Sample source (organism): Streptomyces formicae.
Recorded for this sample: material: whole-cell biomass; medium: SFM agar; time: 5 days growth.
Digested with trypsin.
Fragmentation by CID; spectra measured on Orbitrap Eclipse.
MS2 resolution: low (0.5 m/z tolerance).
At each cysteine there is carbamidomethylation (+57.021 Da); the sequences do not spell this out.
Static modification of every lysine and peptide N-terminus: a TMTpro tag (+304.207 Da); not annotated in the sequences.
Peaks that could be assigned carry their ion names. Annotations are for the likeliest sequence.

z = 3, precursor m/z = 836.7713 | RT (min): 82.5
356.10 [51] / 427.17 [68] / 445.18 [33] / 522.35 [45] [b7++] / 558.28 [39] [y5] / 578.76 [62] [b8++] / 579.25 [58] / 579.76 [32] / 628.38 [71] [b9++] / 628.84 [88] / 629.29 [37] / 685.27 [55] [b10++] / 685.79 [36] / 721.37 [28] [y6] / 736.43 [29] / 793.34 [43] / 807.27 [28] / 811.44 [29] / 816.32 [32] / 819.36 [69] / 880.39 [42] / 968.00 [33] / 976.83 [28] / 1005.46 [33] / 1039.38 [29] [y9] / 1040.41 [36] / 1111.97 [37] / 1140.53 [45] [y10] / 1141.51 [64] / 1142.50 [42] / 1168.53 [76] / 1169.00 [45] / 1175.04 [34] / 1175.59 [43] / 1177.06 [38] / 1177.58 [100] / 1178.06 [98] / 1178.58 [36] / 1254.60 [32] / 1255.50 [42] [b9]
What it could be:
1. ACHAEGLLVLTCGTYGNVLR	90%
Mods: only the fixed ones
Molecular formula: C102[13C]7H179N29[15N]2O32S2
Calculated monoisotopic mass: 2507.2949 Da
Mass error: -1.1 ppm
Residues whose order the peaks leave open: A1-L7, C12-T14, G16-R20